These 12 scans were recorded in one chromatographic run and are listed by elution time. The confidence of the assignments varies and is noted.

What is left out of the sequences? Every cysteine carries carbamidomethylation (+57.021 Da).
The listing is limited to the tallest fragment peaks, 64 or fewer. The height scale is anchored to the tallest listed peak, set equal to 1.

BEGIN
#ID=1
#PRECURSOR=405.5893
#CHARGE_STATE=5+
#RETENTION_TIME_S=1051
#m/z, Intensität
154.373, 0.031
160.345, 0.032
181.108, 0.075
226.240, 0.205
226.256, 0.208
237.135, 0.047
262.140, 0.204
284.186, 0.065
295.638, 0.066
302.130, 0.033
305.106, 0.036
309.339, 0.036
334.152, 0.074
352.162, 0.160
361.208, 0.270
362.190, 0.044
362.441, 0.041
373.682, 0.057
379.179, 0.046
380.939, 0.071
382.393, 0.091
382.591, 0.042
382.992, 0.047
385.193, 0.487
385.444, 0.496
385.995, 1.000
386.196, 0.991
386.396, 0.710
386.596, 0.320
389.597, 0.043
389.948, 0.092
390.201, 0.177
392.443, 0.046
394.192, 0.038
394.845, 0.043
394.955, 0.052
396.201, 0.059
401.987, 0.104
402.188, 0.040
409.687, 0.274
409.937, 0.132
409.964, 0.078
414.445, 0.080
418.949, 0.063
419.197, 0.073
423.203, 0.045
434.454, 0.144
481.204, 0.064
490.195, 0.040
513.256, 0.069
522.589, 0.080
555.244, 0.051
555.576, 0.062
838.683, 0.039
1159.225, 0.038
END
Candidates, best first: {"HVDEHKS[+79.9663]GEHKEGIVDK": 0.90}
Interpreted peaks: 181.108 y3^2; 237.135 b2; 262.140 y2; 334.152 b3-18; 352.162 b3; 361.208 y3; 373.682 b6^2; 385.995 p-98^5; 386.196 p-98^5+i; 386.396 p-98^5+2i; 386.596 p-98^5+3i; 401.987 p-18^5; 402.188 p-17^5; 481.204 b4; 555.244 b14^3; 555.576 b14^3+i

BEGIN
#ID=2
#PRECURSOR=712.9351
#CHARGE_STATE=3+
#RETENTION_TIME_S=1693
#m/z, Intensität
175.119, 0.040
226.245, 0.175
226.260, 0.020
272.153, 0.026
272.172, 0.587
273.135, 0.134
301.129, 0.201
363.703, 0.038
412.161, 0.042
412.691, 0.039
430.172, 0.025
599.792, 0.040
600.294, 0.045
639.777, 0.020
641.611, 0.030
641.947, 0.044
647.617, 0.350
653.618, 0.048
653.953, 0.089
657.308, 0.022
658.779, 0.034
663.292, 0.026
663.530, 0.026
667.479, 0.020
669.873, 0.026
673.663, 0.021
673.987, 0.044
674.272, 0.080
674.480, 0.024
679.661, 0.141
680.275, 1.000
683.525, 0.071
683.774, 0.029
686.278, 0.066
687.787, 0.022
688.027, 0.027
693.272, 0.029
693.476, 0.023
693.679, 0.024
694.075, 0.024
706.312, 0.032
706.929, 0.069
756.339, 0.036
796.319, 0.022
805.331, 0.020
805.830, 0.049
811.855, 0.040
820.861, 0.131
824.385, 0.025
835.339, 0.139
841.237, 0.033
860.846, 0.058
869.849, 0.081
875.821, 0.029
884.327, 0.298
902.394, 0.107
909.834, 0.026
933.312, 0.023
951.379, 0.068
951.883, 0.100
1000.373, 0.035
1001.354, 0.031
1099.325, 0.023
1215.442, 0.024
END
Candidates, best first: {"HYES[+79.9663]EDEEVDQTRS[+79.9663]PR": 0.95}
Interpreted peaks: 175.119 y1; 272.172 y2; 273.135 a2; 301.129 b2; 363.703 y6-98^2; 412.161 b3-18; 412.691 y6^2; 430.172 b3; 599.792 y10-98^2; 600.294 y10-98^2+i; 639.777 y10-18^2; 657.308 y11-98^2; 680.275 p-98^3; 706.929 p-18^3; 805.331 y13-98^2; 824.385 y6; 841.237 b6; 869.849 y14-98^2; 884.327 b14-98^2; 909.834 y14-18^2; 933.312 b14^2; 951.379 y15-98^2; 951.883 y15-98^2+i; 1000.373 y15^2; 1001.354 b8-98; 1099.325 b8; 1215.442 b10-98

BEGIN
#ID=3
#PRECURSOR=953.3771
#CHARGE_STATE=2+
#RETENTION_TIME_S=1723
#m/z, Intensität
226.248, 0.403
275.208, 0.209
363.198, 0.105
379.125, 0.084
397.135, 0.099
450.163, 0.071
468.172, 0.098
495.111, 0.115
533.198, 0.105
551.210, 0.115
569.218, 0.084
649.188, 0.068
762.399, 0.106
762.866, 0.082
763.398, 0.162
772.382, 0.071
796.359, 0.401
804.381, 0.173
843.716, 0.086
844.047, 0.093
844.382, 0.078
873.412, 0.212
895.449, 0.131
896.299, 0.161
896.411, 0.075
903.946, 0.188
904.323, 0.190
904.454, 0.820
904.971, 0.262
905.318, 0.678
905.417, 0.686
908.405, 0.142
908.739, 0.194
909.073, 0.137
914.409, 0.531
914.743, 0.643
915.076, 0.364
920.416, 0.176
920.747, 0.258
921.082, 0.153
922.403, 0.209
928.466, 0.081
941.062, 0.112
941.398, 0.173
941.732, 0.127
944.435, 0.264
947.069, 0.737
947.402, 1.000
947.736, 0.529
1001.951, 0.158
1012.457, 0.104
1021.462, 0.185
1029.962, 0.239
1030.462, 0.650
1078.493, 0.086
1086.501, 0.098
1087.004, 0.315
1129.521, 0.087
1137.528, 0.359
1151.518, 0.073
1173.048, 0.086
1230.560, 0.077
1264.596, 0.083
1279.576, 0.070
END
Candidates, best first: {"S[+79.9663]M[+15.9949]PSQQNNCGTEITSR": 0.90}
Interpreted peaks: 363.198 y3; 763.398 y7; 796.359 y14^2; 905.417 y8-18; 1151.518 y10; 1279.576 y11

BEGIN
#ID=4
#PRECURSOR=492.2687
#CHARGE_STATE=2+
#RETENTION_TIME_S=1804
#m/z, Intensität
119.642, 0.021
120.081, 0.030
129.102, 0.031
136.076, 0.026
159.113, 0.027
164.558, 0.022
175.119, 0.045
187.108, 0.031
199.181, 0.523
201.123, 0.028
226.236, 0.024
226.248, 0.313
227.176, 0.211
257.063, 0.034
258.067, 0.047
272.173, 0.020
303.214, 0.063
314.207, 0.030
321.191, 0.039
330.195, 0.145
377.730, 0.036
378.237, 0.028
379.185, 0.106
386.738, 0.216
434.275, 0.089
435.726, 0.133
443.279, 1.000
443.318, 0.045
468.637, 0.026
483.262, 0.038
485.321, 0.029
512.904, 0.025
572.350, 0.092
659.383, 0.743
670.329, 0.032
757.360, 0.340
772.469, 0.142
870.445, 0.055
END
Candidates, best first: {"ILSSLS[+79.9663]KR": 0.70, "ILSS[+79.9663]LSKR": 0.25}
Interpreted peaks, taking the likeliest candidate: 175.119 y1; 199.181 a2; 201.123 internal LS; 227.176 b2; 303.214 y2; 314.207 b3; 330.195 y6-98^2; 379.185 y6^2; 386.738 y7-98^2; 435.726 y7^2; 443.279 p-98^2; 483.262 p-18^2; 485.321 y4-98; 572.350 y5-98; 659.383 y6-98; 670.329 y5; 757.360 y6; 772.469 y7-98; 870.445 y7

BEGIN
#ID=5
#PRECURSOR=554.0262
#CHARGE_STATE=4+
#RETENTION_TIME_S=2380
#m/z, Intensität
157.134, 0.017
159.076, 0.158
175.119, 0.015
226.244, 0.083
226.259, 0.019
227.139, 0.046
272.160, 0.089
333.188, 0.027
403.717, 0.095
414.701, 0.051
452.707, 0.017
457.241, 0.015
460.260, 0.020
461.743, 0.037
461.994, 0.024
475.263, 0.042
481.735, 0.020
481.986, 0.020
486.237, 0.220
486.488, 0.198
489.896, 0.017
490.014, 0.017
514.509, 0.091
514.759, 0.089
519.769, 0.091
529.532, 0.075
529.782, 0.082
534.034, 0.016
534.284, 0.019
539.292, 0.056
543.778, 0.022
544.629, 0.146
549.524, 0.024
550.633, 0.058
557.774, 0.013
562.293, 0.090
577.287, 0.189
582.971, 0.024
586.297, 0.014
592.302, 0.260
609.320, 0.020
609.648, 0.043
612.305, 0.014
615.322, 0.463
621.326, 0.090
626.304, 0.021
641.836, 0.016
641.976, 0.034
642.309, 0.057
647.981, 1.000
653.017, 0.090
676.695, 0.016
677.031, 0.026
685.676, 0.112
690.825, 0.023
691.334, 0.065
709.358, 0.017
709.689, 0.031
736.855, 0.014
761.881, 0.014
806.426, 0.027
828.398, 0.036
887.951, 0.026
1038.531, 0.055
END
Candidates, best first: {"SAIPDTRPRT[+79.9663]PIHESAATGR": 0.90, "SAIPDT[+79.9663]RPRTPIHESAATGR": 0.05}
Interpreted peaks, taking the likeliest candidate: 159.076 b2; 175.119 y1; 272.160 b3; 333.188 y3; 414.701 y8^2; 475.263 y5; 486.237 y17^4; 486.488 y17^4+i; 514.509 y18^4; 514.759 y18^4+i; 519.769 y10^2; 529.532 p-98^4; 529.782 p-98^4+i; 539.292 b10-98^2; 549.524 p-18^4; 562.293 y6; 577.287 y15^3; 647.981 y17^3; 685.676 y18^3; 691.334 y7; 709.358 y19^3; 709.689 y19^3+i; 736.855 y13^2; 761.881 b13^2; 828.398 y8; 1038.531 y10

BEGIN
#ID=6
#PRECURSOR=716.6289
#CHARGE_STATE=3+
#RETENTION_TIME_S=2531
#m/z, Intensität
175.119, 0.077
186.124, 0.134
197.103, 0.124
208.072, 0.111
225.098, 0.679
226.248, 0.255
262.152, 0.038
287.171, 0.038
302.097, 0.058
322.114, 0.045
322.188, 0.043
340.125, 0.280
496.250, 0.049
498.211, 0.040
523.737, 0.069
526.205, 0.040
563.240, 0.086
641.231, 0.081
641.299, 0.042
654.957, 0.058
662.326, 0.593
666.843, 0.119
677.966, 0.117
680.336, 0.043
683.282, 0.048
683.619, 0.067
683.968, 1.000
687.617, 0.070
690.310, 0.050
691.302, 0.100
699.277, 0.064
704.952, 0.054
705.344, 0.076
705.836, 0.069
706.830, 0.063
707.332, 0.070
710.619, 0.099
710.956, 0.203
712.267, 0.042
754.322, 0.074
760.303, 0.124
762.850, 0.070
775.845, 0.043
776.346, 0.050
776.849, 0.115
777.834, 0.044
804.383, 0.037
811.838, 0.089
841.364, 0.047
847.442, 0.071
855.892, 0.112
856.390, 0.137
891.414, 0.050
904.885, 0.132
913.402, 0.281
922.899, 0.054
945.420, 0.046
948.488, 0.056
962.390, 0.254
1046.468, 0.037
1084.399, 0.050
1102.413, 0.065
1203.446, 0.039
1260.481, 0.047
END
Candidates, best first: {"SHDWDASSSETGKPS[+79.9663]FSSR": 0.95}
Interpreted peaks: 175.119 y1; 186.124 internal GK; 197.103 a2; 225.098 b2; 262.152 y2; 287.171 internal TGK; 322.114 b3-18; 340.125 b3; 496.250 y4; 498.211 a4; 523.737 y9^2; 526.205 b4; 641.231 b5; 662.326 y6-98; 683.968 p-98^3; 687.617 y18^3; 710.619 p-18^3; 710.956 p-17^3; 712.267 b6; 754.322 y14^2; 760.303 y6; 762.850 y15-98^2; 777.834 b15-98^2; 811.838 y15^2; 847.442 y8-98; 855.892 y16-98^2; 856.390 y16-98^2+i; 904.885 y16^2; 913.402 y17-98^2; 945.420 y8; 948.488 y9-98; 962.390 y17^2; 1046.468 y9; 1084.399 b10-18; 1102.413 b10; 1203.446 b11; 1260.481 b12

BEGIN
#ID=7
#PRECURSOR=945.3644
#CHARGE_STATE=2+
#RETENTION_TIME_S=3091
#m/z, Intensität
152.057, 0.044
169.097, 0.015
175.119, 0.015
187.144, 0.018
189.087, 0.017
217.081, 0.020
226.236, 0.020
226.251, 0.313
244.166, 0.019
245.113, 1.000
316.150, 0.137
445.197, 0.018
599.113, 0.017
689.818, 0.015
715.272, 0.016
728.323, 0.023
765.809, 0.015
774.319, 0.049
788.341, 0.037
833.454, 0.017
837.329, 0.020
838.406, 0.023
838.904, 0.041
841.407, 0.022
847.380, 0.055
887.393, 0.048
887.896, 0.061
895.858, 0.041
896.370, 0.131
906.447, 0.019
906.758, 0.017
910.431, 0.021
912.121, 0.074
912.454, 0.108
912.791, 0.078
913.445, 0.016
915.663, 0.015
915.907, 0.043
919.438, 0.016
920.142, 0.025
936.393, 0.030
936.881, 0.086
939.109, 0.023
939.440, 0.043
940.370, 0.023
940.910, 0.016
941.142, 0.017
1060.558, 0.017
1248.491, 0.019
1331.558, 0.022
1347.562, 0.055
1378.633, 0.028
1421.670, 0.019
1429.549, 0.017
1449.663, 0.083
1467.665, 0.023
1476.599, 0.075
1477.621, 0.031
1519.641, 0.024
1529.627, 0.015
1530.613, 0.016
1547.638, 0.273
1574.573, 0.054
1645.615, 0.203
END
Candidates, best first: {"SEPEERLS[+79.9663]NGS[+79.9663]VEAPE": 0.99}
Interpreted peaks: 169.097 internal AP; 189.087 a2; 217.081 b2; 245.113 y2; 316.150 y3; 445.197 y4; 715.272 y12-18^2; 728.323 b6; 774.319 b14-98^2; 788.341 y14-98^2; 837.329 y14^2; 841.407 b7; 896.370 p-98^2; 910.431 b8-98; 1248.491 b11-98; 1347.562 b12-98; 1429.549 y12-18; 1476.599 b13-98; 1547.638 b14-98; 1574.573 b13; 1645.615 b14

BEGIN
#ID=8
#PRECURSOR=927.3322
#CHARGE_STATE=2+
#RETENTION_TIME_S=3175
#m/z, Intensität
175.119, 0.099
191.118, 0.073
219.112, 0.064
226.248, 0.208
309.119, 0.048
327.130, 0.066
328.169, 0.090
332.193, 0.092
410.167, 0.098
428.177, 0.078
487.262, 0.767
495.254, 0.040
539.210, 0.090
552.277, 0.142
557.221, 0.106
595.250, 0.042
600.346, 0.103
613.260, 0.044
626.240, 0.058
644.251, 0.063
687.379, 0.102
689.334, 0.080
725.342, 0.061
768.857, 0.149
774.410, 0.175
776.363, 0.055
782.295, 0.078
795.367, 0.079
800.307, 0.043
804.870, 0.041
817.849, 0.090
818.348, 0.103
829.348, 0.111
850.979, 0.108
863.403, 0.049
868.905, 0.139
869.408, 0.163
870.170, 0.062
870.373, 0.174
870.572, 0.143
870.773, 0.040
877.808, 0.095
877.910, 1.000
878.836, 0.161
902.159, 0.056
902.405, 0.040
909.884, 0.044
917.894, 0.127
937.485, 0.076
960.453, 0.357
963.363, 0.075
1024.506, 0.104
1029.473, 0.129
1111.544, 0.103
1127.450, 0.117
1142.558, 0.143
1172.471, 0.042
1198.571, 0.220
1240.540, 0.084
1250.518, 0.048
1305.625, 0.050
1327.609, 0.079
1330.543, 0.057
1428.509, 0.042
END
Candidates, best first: {"MPVS[+79.9663]ASS[+79.9663]EDEEEVER": 0.20, "MPVSAS[+79.9663]S[+79.9663]EDEEEVER": 0.20, "MPVS[+79.9663]AS[+79.9663]SEDEEEVER": 0.15}
Interpreted peaks, taking the likeliest candidate: 175.119 y1; 328.169 b3; 1428.509 y12-98

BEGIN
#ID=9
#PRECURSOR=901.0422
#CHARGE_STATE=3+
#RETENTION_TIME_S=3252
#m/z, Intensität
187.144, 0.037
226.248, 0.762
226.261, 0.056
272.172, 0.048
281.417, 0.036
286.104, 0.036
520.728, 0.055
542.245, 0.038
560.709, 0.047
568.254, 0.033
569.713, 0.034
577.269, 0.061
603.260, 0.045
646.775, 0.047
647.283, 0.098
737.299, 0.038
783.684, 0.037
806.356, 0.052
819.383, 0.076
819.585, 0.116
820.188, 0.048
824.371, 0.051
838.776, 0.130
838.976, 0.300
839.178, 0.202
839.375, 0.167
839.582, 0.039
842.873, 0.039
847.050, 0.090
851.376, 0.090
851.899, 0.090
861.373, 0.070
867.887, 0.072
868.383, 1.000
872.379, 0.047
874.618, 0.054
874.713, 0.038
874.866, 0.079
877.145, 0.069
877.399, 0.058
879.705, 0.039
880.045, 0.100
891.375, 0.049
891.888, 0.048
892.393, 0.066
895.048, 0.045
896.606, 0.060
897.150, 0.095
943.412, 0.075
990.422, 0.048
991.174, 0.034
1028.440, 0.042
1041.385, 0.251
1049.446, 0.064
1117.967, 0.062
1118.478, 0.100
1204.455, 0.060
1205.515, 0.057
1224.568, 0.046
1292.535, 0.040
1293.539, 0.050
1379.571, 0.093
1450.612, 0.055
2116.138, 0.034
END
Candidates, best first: {"S[+79.9663]VSIHGCSETLASSSQDDIHESM[+15.9949]K": 0.80, "SVS[+79.9663]IHGCSETLASSSQDDIHESM[+15.9949]K": 0.10}
Interpreted peaks, taking the likeliest candidate: 520.728 b10-98^2; 560.709 b10-18^2; 569.713 b10^2; 577.269 b11-98^2; 603.260 y10^2; 646.775 y11^2; 647.283 y5; 824.371 y15-17^2; 868.383 p-98^3; 879.705 p-64^3; 880.045 p-64^3+i; 895.048 p-18^3; 990.422 y8; 1049.446 y19^2; 1117.967 y20^2; 1118.478 y9; 1205.515 y10; 1224.568 b12-98; 1292.535 y11; 1293.539 y11+i; 1379.571 y12; 1450.612 y13

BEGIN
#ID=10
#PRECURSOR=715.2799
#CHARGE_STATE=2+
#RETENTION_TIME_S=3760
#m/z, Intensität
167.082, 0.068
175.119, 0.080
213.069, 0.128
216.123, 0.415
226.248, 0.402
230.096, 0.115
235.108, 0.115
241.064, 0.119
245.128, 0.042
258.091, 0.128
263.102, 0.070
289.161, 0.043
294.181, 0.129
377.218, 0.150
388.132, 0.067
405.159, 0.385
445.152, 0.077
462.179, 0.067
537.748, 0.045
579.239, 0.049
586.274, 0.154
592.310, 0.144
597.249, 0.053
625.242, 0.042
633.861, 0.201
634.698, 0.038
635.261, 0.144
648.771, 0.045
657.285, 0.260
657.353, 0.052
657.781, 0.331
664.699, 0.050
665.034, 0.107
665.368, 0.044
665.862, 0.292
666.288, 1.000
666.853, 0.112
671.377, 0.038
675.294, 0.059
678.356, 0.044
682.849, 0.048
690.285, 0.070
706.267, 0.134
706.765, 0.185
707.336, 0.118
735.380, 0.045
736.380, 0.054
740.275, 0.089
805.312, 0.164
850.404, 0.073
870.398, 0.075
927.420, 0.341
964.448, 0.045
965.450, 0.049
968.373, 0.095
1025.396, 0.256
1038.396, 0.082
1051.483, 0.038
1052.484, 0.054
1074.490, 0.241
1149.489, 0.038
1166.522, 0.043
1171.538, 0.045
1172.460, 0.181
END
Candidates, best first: {"CPFGYDSQT[+79.9663]FK": 0.90, "CPFGYDS[+79.9663]QTFK": 0.10}
Interpreted peaks, taking the likeliest candidate: 230.096 a2; 245.128 internal PF; 258.091 b2; 294.181 y2; 377.218 y3-98; 405.159 b3; 462.179 b4; 537.748 y9-98^2; 586.274 y10-98^2; 592.310 y5-98; 597.249 a5; 625.242 b5; 635.261 y10^2; 666.288 p-98^2; 690.285 y5; 706.267 p-18^2; 706.765 p-17^2; 707.336 y6-98; 740.275 b6; 805.312 y6; 870.398 y7-98; 927.420 y8-98; 968.373 y7; 1025.396 y8; 1038.396 b9-98; 1074.490 y9-98; 1171.538 y10-98; 1172.460 y9

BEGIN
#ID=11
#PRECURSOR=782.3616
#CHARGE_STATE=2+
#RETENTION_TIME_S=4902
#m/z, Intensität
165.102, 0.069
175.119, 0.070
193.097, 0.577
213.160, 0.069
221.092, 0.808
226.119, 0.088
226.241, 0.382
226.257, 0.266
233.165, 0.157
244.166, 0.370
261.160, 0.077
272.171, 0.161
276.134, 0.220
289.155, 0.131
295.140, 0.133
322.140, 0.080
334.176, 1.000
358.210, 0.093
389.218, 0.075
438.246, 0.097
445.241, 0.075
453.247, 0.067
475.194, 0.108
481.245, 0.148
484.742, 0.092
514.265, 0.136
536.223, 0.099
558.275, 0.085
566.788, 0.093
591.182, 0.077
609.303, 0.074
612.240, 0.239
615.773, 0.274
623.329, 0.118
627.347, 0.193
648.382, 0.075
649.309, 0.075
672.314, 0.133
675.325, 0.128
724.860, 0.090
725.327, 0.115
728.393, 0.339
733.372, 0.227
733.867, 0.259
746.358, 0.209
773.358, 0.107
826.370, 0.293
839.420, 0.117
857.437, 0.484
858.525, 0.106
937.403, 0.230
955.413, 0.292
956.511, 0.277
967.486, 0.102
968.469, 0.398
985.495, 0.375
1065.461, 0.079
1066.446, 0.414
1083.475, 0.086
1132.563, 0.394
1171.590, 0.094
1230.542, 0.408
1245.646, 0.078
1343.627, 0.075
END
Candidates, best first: {"GYLFQETLS[+79.9663]SNPK": 0.95, "GYLFQETLSS[+79.9663]NPK": 0.05}
Interpreted peaks, taking the likeliest candidate: 193.097 a2; 221.092 b2; 233.165 internal LF-28; 244.166 y2; 261.160 internal LF; 276.134 internal FQ; 334.176 b3; 358.210 y3; 389.218 internal LFQ; 445.241 y4; 453.247 a4; 481.245 b4; 514.265 y5-98; 566.788 y10-98^2; 609.303 b5; 612.240 y5; 615.773 y10^2; 623.329 y11-98^2; 627.347 y6-98; 672.314 y11^2; 725.327 y6; 728.393 y7-98; 733.372 p-98^2; 773.358 p-18^2; 826.370 y7; 857.437 y8-98; 937.403 y8-18; 955.413 y8; 985.495 y9-98; 1065.461 y9-18; 1066.446 y9-17; 1083.475 y9; 1132.563 y10-98; 1230.542 y10; 1245.646 y11-98; 1343.627 y11

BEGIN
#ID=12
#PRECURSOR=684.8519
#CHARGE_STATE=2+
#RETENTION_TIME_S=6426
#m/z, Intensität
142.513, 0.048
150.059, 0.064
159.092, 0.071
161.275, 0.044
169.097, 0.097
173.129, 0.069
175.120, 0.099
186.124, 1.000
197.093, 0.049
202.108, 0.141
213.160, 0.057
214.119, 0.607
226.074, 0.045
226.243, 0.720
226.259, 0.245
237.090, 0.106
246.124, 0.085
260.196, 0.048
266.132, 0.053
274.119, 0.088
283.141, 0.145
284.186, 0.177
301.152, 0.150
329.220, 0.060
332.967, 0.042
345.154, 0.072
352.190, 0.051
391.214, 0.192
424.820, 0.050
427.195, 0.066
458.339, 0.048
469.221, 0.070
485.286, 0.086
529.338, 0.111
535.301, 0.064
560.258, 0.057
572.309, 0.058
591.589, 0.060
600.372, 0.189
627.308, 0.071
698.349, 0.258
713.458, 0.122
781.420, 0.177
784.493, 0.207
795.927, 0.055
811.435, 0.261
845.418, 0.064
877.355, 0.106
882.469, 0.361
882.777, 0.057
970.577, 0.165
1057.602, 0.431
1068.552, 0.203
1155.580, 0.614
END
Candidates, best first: {"NVSWAIASLS[+79.9663]LK": 0.98}
Interpreted peaks: 159.092 imm. W; 186.124 a2; 197.093 b2-17; 214.119 b2; 246.124 internal SW-28; 260.196 y2; 274.119 internal SW; 283.141 b3-18; 301.152 b3; 329.220 y3-98; 345.154 internal SWA; 427.195 y3; 469.221 b4-18; 529.338 y5-98; 600.372 y6-98; 627.308 y5; 698.349 y6; 713.458 y7-98; 784.493 y8-98; 811.435 y7; 882.469 y8; 970.577 y9-98; 1057.602 y10-98; 1068.552 y9; 1155.580 y10

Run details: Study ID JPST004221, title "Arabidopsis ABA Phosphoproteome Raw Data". Material from Arabidopsis thaliana was analysed. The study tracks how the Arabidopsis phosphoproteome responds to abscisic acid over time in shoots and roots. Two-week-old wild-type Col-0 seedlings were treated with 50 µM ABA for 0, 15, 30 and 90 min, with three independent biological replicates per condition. Protease used: trypsin. For these measurements the instrument was Q Exactive and fragmentation was done by HCD.